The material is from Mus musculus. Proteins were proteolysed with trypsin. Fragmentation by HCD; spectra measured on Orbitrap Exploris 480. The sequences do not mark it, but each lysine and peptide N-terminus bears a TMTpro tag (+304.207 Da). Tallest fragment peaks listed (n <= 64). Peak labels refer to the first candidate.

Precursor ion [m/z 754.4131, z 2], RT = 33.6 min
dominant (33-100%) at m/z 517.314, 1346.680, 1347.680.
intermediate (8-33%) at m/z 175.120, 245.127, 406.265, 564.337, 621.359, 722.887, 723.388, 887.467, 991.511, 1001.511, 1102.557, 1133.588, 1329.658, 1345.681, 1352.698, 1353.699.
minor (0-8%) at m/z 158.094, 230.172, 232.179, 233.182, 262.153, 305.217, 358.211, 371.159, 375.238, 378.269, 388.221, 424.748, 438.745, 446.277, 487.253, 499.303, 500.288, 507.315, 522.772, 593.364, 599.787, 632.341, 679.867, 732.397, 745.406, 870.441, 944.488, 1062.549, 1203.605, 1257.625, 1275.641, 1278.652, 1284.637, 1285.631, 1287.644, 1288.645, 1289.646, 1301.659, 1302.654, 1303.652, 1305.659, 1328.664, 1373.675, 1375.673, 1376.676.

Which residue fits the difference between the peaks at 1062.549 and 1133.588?
Observed difference: 71.039. Matching residue: alanine (A). Residue mass: 71.037.

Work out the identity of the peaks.
m/z 158.09: y1-NH3
m/z 175.12: y1
m/z 245.13: y2-NH3
m/z 262.15: y2
m/z 305.22: tag ion
m/z 358.21: y3-NH3
m/z 371.16: int. PGTD
m/z 375.24: y3
m/z 378.27: a1
m/z 406.27: b1
m/z 446.28: y4
m/z 499.30: y5-H2O
m/z 500.29: y5-NH3
m/z 507.32: b2
m/z 517.31: y5
m/z 564.34: b3
m/z 593.36: a4
m/z 621.36: b4
m/z 632.34: y6
m/z 745.41: p-H2O++
m/z 870.44: y9-NH3
m/z 887.47: y9
m/z 944.49: y10
m/z 991.51: b8
m/z 1001.51: y11
m/z 1062.55: b9
m/z 1102.56: y12
m/z 1133.59: b10

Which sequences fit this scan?
TTGGPGTDAALSR 99%

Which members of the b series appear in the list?
b1, b2, b3, b4, b8, b9 and b10.